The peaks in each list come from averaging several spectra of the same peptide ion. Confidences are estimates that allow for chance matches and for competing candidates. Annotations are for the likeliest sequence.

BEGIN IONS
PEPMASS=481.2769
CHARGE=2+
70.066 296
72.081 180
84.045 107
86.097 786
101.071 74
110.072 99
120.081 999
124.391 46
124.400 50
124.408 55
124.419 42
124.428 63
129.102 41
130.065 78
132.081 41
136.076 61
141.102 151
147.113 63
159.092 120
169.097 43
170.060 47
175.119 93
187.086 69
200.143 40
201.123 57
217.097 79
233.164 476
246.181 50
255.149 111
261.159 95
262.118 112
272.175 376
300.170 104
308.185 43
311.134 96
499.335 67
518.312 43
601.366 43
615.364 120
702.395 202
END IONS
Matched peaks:
y(1): 147.113
y(2): 246.181
y(6): 601.366
b(2): 262.118
y(1)-H2O: 129.102
imm. V: 72.081
imm. L/I: 86.097
imm. F: 120.081
Peptide matches: {"FNVNAGIVK": 0.99}
Mods: none
Formula: C44H72N12O12
Matched intensity: 40%
From protein: Malate dehydrogenase (mdh, P61889)
Species: Escherichia coli

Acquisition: The sample was sourced from Escherichia coli. Fragmentation mode: HCD.